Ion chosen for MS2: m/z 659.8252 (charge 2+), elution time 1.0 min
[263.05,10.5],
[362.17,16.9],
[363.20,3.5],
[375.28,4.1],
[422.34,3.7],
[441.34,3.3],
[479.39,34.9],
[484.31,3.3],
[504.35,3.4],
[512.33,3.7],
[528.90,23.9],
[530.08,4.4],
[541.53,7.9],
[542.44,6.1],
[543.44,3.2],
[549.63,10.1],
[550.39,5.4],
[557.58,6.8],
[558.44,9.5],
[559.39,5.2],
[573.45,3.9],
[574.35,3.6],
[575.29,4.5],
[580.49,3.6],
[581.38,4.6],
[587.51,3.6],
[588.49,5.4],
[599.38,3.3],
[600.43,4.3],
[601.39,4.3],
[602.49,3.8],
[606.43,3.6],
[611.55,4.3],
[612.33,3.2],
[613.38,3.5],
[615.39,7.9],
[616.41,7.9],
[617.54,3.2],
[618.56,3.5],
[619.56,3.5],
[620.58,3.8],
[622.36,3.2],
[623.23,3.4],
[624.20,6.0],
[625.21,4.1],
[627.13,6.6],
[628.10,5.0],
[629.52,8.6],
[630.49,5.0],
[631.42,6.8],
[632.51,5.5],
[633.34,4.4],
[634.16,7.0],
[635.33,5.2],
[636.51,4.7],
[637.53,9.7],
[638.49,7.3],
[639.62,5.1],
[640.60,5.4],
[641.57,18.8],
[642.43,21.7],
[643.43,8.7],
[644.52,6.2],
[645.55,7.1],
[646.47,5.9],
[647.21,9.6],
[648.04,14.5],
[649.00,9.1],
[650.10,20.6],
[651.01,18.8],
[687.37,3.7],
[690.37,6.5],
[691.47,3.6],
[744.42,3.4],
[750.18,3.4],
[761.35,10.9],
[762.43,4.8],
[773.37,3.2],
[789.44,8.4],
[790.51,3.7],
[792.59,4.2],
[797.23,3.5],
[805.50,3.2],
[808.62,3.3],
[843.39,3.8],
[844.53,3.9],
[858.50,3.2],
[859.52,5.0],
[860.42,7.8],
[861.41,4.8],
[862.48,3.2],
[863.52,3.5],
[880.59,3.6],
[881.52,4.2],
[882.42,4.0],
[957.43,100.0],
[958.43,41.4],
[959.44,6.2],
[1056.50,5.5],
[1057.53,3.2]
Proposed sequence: FN(+0.98)VPVADADLEK (confidence 50%); FN(+0.98)VPVADADIEK (confidence 50%)
The sequence fits with Ile and with Leu.
Neutral mass: 1317.636 Da
Assigned peaks (top candidate):
b2 263.05
b3 362.17
b3 iso1 363.20
y9^2+ 479.39
y4 504.35
y10^2+ 528.90
y5 575.29
y6 690.37
y6 iso1 691.47
y7 761.35
y7 iso1 762.43
y8-NH3 843.39
y8 860.42
y8 iso1 861.41
y9 957.43
y9 iso1 958.43
y10 1056.50
y10 iso1 1057.53

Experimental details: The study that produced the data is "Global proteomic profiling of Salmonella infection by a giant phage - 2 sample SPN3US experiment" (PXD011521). Proteins were subjected to digestion with trypsin. The spectra were recorded on LTQ Orbitrap Velos. Fragment tolerance: 0.5 m/z.